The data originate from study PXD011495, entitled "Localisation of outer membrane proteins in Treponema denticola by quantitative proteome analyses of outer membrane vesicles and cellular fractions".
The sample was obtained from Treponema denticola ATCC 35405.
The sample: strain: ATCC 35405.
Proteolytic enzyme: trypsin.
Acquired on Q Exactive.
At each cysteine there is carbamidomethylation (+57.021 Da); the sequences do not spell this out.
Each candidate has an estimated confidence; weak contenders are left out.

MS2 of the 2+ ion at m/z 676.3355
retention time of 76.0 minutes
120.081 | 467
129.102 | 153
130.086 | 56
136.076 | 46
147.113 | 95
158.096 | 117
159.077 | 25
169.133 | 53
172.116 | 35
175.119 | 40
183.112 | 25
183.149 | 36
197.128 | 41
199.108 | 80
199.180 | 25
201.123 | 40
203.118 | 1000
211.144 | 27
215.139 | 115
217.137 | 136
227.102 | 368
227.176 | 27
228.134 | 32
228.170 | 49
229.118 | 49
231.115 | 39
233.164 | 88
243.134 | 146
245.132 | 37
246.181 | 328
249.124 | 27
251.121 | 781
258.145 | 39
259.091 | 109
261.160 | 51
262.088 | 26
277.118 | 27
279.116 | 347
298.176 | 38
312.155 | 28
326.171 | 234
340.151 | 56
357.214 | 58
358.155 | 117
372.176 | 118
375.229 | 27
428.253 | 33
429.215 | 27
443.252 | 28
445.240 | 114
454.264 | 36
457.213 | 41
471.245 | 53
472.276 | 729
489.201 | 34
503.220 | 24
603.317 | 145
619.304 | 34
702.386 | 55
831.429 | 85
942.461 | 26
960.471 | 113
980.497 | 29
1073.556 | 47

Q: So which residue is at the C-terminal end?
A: K, that is, lysine.

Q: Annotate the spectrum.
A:
147.113: y(1) +K
246.181: y(2) +V
472.276: y(4) +PE
603.317: y(5) +M
702.386: y(6) +V
831.429: y(7) +E
960.471: y(8) +E
1073.556: y(9) +I
279.116: b(2) +FM
129.102: y(1)-H2O
130.086: y(1)-NH3
228.170: y(2)-H2O
357.214: y(3)-H2O
454.264: y(4)-H2O
942.461: y(8)-H2O
251.121: a(2)
199.108: internal PE-CO
201.123: internal EV-CO
215.139: internal IE-CO
217.137: internal MI-CO
227.102: internal PE
229.118: internal EV
231.115: internal VM
243.134: internal IE
245.132: internal MI
259.091: internal EE
326.171: internal PEV
372.176: internal IEE
457.213: internal EVMP
471.245: internal IEEV
489.201: internal EEVM
503.220: internal MIEE
120.081: immonium F

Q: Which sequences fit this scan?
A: FMIEEVMPEVK (almost certain)

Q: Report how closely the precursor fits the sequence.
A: Calculation gives m/z 676.3354, hence an error of +0.1 ppm.

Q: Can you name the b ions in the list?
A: b2.

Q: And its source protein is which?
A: Imidazolonepropionase (hutI, Q73RN8), residues 191 to 201.

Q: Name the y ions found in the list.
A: y1, y2, y4, y5, y6, y7, y8 and y9.